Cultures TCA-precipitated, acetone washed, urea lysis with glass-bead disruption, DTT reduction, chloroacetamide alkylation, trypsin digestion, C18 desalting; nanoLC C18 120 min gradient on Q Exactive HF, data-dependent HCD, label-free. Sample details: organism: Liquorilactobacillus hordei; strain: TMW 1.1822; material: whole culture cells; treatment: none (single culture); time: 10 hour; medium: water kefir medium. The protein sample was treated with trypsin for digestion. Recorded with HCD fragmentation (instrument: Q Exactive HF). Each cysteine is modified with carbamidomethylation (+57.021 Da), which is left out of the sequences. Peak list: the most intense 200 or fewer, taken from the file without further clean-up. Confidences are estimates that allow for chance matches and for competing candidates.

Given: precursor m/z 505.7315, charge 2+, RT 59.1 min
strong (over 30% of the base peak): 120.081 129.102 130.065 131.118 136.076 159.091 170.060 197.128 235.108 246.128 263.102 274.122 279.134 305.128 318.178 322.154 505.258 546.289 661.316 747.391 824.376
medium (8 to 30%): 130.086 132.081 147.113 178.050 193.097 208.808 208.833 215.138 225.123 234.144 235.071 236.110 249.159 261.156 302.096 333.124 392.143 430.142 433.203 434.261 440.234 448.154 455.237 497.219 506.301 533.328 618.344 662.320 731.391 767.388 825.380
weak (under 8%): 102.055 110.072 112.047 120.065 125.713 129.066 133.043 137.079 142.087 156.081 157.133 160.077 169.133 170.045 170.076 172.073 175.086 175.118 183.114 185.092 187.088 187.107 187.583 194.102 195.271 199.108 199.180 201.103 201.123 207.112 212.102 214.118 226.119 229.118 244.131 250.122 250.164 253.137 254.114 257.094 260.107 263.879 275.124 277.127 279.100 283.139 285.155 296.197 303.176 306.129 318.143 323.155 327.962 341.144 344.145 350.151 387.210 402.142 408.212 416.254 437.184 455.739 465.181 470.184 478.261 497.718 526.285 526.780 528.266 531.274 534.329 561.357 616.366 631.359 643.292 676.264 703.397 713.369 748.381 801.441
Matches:
* WYDLDGNK, 0.99
Elemental formula: C46H63N11O15; Theoretical neutral mass: 1009.4505 Da; Precursor error: -2.0 ppm; Share of listed intensity explained: 31%; Backbone bonds with an ion: 7 of 7; Source protein: Peptide deformylase (def, A0A3Q8CYS6); Location: 132-139; Measured neutral mass: 1009.448 Da
Fragment ions: 159.091 -> imm(W); 661.316 -> y6; 824.376 -> y7; 129.102 -> y1-18; 136.076 -> imm(Y); 322.154 -> a2; 318.178 -> y3; 546.289 -> y5; 433.203 -> y4; 147.113 -> y1; 662.320 -> y6 M+1; 497.219 -> parent-17(2+); 825.380 -> y7 M+1; 130.086 -> y1-17; 261.156 -> y2; 437.184 -> a3; 350.151 -> b2; 497.718 -> parent-17(2+) M+1; 465.181 -> b3; 344.145 -> int. DLD; 323.155 -> a2 M+1; 244.131 -> y2-17; 137.079 -> imm(Y) M+1